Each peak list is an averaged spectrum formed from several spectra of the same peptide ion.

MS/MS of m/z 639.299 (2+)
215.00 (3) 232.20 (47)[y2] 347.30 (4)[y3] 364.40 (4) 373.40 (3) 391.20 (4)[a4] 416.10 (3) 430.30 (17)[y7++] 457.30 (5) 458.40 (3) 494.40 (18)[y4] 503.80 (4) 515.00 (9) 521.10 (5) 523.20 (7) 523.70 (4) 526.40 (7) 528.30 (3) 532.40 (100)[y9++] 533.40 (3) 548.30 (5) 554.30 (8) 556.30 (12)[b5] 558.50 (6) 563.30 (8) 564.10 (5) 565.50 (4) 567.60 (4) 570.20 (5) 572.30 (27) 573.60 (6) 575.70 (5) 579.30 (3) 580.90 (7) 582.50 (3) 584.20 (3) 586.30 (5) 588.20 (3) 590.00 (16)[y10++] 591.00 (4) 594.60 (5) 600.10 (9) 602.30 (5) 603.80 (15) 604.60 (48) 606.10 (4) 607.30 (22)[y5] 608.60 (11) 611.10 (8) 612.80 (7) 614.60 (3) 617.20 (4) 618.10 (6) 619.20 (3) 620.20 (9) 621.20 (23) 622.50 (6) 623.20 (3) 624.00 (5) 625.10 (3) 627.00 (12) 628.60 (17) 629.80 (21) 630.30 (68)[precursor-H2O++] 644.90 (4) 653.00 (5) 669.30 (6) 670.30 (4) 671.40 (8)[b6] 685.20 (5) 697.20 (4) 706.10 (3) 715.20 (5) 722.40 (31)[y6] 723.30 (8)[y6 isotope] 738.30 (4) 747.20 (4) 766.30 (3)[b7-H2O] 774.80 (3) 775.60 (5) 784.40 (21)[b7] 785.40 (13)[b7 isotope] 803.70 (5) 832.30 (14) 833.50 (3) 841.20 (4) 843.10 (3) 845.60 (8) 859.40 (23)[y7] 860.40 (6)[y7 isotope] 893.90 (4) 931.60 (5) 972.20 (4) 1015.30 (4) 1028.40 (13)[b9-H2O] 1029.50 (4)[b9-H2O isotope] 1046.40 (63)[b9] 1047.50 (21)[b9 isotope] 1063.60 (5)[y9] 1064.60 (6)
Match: VDGFHDIFDGR (prob. 99%)
Formula: C57H80N16O18
Matched intensity: 51%
Cleavages seen: 8 of 10
Organism: Schizosaccharomyces pombe

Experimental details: The sample was prepared from Schizosaccharomyces pombe. Fragmentation technique: CID. Low-resolution MS/MS; allow 0.5 m/z on fragment masses.